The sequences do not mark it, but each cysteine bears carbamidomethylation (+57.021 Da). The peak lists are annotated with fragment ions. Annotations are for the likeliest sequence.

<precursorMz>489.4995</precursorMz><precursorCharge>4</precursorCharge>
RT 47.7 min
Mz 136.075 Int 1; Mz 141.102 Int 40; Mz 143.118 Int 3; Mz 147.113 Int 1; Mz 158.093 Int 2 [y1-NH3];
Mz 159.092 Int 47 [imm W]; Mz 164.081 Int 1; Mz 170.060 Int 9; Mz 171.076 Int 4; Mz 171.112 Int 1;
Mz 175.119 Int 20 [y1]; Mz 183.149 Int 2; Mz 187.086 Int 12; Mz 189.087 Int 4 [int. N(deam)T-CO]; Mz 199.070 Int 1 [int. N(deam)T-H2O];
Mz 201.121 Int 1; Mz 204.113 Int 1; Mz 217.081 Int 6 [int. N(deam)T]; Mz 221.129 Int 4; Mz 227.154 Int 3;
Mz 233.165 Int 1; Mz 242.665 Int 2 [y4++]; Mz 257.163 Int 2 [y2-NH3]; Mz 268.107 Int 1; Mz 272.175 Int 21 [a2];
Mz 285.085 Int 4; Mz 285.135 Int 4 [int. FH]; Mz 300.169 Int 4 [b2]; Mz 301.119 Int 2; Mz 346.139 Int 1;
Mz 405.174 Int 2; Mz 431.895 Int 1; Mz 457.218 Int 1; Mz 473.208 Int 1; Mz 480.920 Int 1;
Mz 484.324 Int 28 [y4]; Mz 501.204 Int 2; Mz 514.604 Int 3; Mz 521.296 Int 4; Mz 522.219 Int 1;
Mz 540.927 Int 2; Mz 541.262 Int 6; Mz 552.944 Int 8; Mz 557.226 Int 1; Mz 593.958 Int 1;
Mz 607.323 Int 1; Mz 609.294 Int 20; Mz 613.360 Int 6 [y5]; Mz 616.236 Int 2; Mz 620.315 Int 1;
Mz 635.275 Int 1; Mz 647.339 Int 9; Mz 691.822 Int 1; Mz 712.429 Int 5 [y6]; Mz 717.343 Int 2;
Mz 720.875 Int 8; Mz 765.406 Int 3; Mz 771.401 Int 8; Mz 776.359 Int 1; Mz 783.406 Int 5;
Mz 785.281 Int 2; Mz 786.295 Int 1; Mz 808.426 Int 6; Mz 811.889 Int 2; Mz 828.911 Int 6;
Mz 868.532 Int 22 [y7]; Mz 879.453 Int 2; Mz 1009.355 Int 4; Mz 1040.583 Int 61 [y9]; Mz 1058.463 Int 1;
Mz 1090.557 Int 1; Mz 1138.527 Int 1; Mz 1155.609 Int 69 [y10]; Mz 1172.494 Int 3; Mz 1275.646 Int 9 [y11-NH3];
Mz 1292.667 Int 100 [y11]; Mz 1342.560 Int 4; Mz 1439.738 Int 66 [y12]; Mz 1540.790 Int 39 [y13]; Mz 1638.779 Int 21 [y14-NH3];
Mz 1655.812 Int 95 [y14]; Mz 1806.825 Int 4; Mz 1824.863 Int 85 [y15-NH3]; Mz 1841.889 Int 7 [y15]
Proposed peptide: LWN(deam)TFHDGDRVEPIVR
Confidence: fairly high, 90%
Close rivals: none
Modifications: deamidation on N3
Molecular formula: C88H131N25O26
Bond coverage: 12 of 15
Protein match: NADP-dependent oxidoreductase domain-containing protein (SMACR_04649, A0A8S8ZGR5)
Position in protein: 190-205
Protein's organism: Sordaria macrospora
Neutral mass: 1953.969 Da

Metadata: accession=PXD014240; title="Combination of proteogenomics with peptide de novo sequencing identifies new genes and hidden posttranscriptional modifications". Origin (species): Sordaria macrospora. Sample details: strain: R19027 (wild type); genotype: wild type; genome: PRJNA391581; material: mycelium; time: 7 days; medium: BMM liquid medium; method: trypsin digestion, pH 8. Protein digestion was performed with trypsin.